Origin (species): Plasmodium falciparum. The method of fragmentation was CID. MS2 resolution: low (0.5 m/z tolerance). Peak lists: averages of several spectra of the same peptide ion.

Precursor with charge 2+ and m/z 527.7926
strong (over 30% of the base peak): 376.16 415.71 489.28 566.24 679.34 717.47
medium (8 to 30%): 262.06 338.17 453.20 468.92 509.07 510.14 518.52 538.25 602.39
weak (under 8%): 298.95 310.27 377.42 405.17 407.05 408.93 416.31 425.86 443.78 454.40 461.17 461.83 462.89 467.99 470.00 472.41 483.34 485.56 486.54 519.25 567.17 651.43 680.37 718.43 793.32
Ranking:
* Q(-17.03)IIDIINDK [0.99]
Formula: C47H79N11O16; Intensity explained: 84%; Backbone bonds with an ion: 6 of 8; Taxon: Plasmodium falciparum; Order not fixed by the main ion series: Q1-I2, D8-K9
Annotated peaks: 262.06 (y2) | 310.27 (a3) | 338.17 (b3) | 376.16 (y3) | 415.71 (y7++) | 453.20 (b4) | 489.28 (y4) | 518.52 (p-H2O++) | 538.25 (a5) | 566.24 (b5) | 567.17 (b5 iso1) | 602.39 (y5) | 679.34 (b6) | 680.37 (b6 iso1) | 717.47 (y6) | 718.43 (y6 iso1) | 793.32 (b7)